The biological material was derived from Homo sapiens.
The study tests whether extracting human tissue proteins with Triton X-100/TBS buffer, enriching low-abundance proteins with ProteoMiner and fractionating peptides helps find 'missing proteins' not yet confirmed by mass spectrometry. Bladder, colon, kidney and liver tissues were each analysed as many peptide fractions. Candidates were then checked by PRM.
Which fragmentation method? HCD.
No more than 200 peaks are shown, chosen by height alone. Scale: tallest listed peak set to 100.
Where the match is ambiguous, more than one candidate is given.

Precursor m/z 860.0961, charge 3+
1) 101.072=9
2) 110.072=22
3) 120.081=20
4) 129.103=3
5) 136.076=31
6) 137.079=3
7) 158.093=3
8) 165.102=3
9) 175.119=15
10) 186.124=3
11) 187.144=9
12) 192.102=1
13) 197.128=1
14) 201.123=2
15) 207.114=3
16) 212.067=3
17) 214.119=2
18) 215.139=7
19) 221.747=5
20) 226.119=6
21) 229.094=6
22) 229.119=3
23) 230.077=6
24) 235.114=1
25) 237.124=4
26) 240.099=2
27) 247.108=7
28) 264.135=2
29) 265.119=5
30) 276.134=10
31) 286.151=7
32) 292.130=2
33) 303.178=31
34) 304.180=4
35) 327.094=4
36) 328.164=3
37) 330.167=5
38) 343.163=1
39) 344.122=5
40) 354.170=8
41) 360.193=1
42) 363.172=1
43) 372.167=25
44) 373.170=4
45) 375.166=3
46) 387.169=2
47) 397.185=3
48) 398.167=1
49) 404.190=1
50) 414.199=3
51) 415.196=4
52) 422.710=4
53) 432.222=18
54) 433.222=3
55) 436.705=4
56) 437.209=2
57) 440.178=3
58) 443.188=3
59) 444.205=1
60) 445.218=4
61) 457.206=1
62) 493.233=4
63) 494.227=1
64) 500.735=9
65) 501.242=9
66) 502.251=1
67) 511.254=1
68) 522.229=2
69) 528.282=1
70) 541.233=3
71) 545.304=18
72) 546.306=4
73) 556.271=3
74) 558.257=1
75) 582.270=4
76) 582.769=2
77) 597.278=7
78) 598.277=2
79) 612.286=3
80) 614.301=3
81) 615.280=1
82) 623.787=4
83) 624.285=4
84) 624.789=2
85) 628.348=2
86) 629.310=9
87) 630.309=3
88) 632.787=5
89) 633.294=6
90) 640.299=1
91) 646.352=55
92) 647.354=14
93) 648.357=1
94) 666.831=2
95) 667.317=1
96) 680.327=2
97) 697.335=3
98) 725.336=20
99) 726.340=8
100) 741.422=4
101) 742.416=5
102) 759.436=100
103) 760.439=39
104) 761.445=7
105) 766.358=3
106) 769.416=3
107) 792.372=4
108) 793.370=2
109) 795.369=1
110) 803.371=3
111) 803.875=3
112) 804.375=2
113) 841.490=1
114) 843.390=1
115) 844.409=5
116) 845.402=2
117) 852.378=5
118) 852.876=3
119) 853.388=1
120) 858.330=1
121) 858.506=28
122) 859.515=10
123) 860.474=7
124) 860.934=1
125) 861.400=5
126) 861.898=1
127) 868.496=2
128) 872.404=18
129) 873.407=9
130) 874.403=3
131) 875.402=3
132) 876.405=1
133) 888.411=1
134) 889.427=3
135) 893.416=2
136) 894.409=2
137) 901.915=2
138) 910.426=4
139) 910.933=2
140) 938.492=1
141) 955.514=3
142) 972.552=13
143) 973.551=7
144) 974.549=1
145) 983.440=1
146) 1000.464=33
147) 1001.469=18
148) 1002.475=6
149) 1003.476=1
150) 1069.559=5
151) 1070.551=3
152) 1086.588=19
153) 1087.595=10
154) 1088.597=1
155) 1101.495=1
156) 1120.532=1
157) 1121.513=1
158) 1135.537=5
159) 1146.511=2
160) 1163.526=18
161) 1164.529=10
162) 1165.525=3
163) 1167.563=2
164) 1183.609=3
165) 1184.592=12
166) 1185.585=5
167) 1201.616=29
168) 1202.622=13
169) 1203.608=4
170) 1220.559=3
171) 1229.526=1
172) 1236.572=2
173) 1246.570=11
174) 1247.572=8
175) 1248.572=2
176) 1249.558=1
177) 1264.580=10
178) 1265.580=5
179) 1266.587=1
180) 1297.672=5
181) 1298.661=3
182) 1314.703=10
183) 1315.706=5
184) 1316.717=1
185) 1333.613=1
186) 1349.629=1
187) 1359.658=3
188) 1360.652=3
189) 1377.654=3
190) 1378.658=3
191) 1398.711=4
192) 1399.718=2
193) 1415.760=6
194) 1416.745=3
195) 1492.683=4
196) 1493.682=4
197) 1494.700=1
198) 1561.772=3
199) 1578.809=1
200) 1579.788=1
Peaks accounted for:
m/z 175.119: y1 +R
m/z 303.178: y2 +Q
m/z 432.222: y3 +E
m/z 545.304: y4 +L
m/z 646.352: y5 +T
m/z 759.436: y6 +L
m/z 972.552: y8 +NV
m/z 1086.588: y9 +N
m/z 1201.616: y10 +D
m/z 1314.703: y11 +L
m/z 1415.760: y12 +T
m/z 1578.809: y13 +Y
m/z 372.167: b3 +SFH
m/z 235.114: b4 2+ +P
m/z 597.278: b5 +Q
m/z 725.336: b6 +Q
m/z 363.172: b6 2+
m/z 872.404: b7 +F
m/z 436.705: b7 2+
m/z 1000.464: b8 +Q
m/z 500.735: b8 2+
m/z 1163.526: b9 +Y
m/z 582.270: b9 2+
m/z 1264.580: b10 +T
m/z 632.787: b10 2+
m/z 1377.654: b11 +L
m/z 1492.683: b12 +D
m/z 910.426: b15 2+ +NNV
m/z 158.093: y1-NH3
m/z 286.151: y2-NH3
m/z 415.196: y3-NH3
m/z 528.282: y4-NH3
m/z 628.348: y5-H2O
m/z 741.422: y6-H2O
m/z 742.416: y6-NH3
m/z 955.514: y8-NH3
m/z 1069.559: y9-NH3
m/z 1183.609: y10-H2O
m/z 1184.592: y10-NH3
m/z 1297.672: y11-NH3
m/z 1398.711: y12-NH3
m/z 1561.772: y13-NH3
m/z 354.170: b6-H2O 2+
m/z 983.440: b8-NH3
m/z 1146.511: b9-NH3
m/z 1246.570: b10-H2O
m/z 623.787: b10-H2O 2+
m/z 624.285: b10-NH3 2+
m/z 1359.658: b11-H2O
m/z 680.327: b11-H2O 2+
m/z 852.378: b14-NH3 2+
m/z 901.915: b15-NH3 2+
m/z 207.114: a2
m/z 844.409: a7
m/z 1135.537: a9
m/z 186.124: int(NV-CO)
m/z 187.144: int(TL-CO)
m/z 197.128: int(TL-H2O)
m/z 201.123: int(LD-CO)
m/z 214.119: int(NV)
m/z 215.139: int(TL)
m/z 226.119: int(PQ)
m/z 229.094: int(NN)
m/z 229.119: int(LD)
m/z 230.077: int(DN)
m/z 237.124: int(YT-CO)
m/z 247.108: int(YT-H2O)
m/z 264.135: int(QY-CO)
m/z 265.119: int(YT)
m/z 276.134: int(QF)
m/z 292.130: int(QY)
m/z 328.164: int(NNV)
m/z 330.167: int(TLD)
m/z 343.163: int(LDN)
m/z 344.122: int(DNN)
m/z 404.190: int(QQF)
m/z 443.188: int(DNNV)
m/z 457.206: int(LDNN)
m/z 493.233: int(YTLD)
m/z 792.372: int(PQQFQY)
m/z 101.072: imm Q
m/z 110.072: imm H
m/z 120.081: imm F
m/z 136.076: imm Y
m/z 137.079: imm Y 13C
m/z 304.180: y2 13C
m/z 373.170: b3 13C
m/z 433.222: y3 13C
m/z 437.209: b7 2+ 13C
m/z 546.306: y4 13C
m/z 582.769: b9 2+ 13C
m/z 598.277: b5 13C
m/z 624.789: b10-NH3 2+ 13C
m/z 633.294: b10 2+ 13C
m/z 647.354: y5 13C
m/z 648.357: y5 13C2
m/z 726.340: b6 13C
m/z 760.439: y6 13C
m/z 761.445: y6 13C2
m/z 793.370: int(PQQFQY) 13C
m/z 852.876: b14-NH3 2+ 13C
m/z 873.407: b7 13C
m/z 874.403: b7 13C2
m/z 875.402: b7 13C3
m/z 910.933: b15 2+ 13C
m/z 973.551: y8 13C
m/z 974.549: y8 13C2
m/z 1001.469: b8 13C
m/z 1002.475: b8 13C2
m/z 1003.476: b8 13C3
m/z 1087.595: y9 13C
m/z 1088.597: y9 13C2
m/z 1164.529: b9 13C
m/z 1165.525: b9 13C2
m/z 1185.585: y10-NH3 13C
m/z 1202.622: y10 13C
m/z 1247.572: b10-H2O 13C
m/z 1248.572: b10-H2O 13C2
m/z 1265.580: b10 13C
m/z 1266.587: b10 13C2
m/z 1315.706: y11 13C
m/z 1316.717: y11 13C2
m/z 1360.652: b11-H2O 13C
m/z 1378.658: b11 13C
m/z 1399.718: y12-NH3 13C
m/z 1493.682: b12 13C
Shortlist: {"SFHPQQFQYTLDNNVLTLEQR": "confident, 99%"}
PTMs: none | Calculated mass: 2577.2612 Da | Taxon: Homo sapiens | Precursor neutral mass: 2577.266 Da